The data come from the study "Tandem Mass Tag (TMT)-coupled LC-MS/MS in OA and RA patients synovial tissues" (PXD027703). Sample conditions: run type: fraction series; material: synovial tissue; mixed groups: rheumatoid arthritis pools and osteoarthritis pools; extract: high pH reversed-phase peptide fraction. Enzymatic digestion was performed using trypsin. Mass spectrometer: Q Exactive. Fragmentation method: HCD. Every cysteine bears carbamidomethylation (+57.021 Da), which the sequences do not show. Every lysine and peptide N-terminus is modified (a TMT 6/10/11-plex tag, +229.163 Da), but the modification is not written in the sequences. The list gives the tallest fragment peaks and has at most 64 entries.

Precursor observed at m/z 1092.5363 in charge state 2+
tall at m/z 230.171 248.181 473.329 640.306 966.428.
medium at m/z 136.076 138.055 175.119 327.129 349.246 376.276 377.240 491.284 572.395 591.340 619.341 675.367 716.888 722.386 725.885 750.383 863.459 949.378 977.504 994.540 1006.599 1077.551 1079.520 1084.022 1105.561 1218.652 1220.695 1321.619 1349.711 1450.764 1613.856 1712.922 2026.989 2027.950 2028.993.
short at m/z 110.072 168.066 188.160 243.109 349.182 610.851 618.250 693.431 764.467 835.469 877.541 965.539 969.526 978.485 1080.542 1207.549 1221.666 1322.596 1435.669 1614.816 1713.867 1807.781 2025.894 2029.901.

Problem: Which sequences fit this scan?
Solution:
1. FNQMLNQIPNDYQSSR, 99%

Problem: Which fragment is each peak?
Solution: whole tag = 230.171, y5 = 640.306, y8 = 966.428, b7 = 1105.561, b4 = 750.383, b3 = 619.341, b1 = 377.240, b8 = 1218.652, b6 = 977.504, b5 = 863.459, b2 = 491.284, a1 = 349.246, y1 = 175.119, parent-NH3++ = 1084.022, a3 = 591.340, internal PND = 327.129, y11 = 1321.619, imm. Y = 136.076, a4 = 722.386, y9 = 1079.520, internal PNDYQ = 618.250, a5 = 835.469, y3 = 349.182

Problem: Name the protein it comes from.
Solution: Collagen alpha-1(XII) chain (COL12A1, Q99715), residues 2923 to 2938.

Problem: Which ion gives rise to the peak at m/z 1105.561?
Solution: The peak at m/z 1105.561 comes from b7, that is, the first 7 residues (FNQMLNQ), charge 1+.

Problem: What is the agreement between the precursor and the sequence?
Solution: The deviation from the calculated m/z of 1092.5389 is -2.4 ppm.

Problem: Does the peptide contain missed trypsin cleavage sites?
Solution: None.